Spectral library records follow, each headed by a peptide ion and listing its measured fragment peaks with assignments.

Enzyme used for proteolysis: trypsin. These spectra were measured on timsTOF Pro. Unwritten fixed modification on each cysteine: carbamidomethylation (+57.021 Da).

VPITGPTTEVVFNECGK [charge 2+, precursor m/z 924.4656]
[411.260, 24] b4
[468.281, 13] b5
[607.246, 18] y5
[754.313, 22] y6
[806.890, 12]
[853.383, 22] y7
[995.535, 19] b10
[1094.606, 11] b11
[1380.651, 21] y12
[1437.662, 23] y13
[1437.675, 24]
[1538.715, 41] y14
[1607.750, 22]
[1651.795, 16] y15
[1748.850, 78] y16
[1829.800, 13]
[1829.906, 46]
[1847.915, 999] parent
[1849.773, 22]
[2771.369, 336]
How sure: 99%

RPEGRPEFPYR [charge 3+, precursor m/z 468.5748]
[227.105, 150]
[264.116, 122]
[273.571, 175]
[279.134, 122]
[282.162, 152]
[321.156, 391] y2-NH3
[324.333, 138]
[379.128, 110]
[389.202, 108]
[395.198, 150]
[397.715, 210]
[403.207, 283] b7-NH3++
[413.215, 210]
[418.204, 253] y3-NH3
[420.213, 163]
[423.196, 140] b4-NH3
[437.727, 129]
[439.174, 152]
[440.223, 555] b4
[448.055, 120]
[457.249, 131]
[462.736, 242]
[463.233, 999]
[476.735, 129] b8-NH3++
[485.241, 214] b8++
[485.257, 285]
[485.747, 235] b8++ isotope
[502.759, 145]
[511.259, 129] y8++
[511.763, 449]
[521.254, 180]
[538.281, 113]
[562.271, 216]
[565.271, 615] y4-NH3
[571.269, 249]
[579.301, 166] b5-NH3
[580.296, 145]
[582.295, 343] y4
[583.306, 228]
[592.793, 166]
[597.329, 131]
[600.800, 166]
[620.806, 136]
[624.311, 799] y10++
[638.304, 110]
[641.824, 147]
[664.321, 108]
[664.840, 152]
[674.344, 108]
[693.334, 115] y5-H2O
[694.345, 140]
[700.330, 117]
[722.335, 157]
[765.340, 117]
[788.371, 200]
[792.376, 157]
[805.392, 325] b7-NH3
[808.395, 665] y6
[813.381, 251]
[822.415, 410] b7
[838.361, 115]
[941.486, 628]
[1205.591, 115]
[1248.605, 937]
How sure: 99%